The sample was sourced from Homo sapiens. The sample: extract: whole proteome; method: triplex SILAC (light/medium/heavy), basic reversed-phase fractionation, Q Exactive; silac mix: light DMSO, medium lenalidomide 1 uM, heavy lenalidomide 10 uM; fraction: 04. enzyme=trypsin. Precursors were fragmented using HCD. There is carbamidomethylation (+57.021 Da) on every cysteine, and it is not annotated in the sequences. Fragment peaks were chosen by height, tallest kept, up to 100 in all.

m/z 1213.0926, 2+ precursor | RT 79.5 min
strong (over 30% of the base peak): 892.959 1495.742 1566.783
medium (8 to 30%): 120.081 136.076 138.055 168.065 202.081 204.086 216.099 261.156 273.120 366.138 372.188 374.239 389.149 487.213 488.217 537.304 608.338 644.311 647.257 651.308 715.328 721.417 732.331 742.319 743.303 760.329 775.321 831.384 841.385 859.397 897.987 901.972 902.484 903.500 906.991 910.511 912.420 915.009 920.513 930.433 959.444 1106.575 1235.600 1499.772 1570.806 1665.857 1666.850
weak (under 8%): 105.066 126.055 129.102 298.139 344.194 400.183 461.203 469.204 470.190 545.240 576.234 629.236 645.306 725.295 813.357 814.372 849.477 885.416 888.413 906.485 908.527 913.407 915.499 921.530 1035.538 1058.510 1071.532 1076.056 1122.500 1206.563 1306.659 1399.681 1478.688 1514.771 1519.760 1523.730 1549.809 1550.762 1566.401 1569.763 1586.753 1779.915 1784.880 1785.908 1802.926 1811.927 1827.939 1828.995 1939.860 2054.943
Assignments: {"1495.742": "y13", "1566.783": "y14", "1666.850": "y15 13C", "930.433": "b9", "1665.857": "y15", "859.397": "b8", "760.329": "b7", "488.217": "internal VDCL", "273.120": "b3", "216.099": "b2", "608.338": "y5", "374.239": "y3", "487.213": "b5", "537.304": "y4", "732.331": "a7", "136.076": "imm(Y)", "841.385": "b8-H2O", "261.156": "y2", "389.149": "internal DCL", "721.417": "y6", "912.420": "b9-H2O", "742.319": "b7-H2O", "647.257": "b6", "920.513": "y8", "743.303": "b7-NH3", "903.500": "y8-NH3", "1106.575": "y10", "372.188": "b4", "344.194": "a4", "1035.538": "y9", "400.183": "internal QGVD", "629.236": "b6-H2O", "129.102": "y1-H2O", "849.477": "y7", "470.190": "b5-NH3", "913.407": "b9-NH3", "461.203": "internal APYE", "469.204": "b5-H2O"}
Suggested sequence: SQGVDCLVAPYEADAQLAYLNK
Confidence: high
Not ruled out: nothing close
Calculated mass: 2424.1631 Da; Precursor mass error: +3.1 ppm; Backbone bonds with an ion: 17 of 21; Taxon: Homo sapiens; Measured neutral mass: 2424.171 Da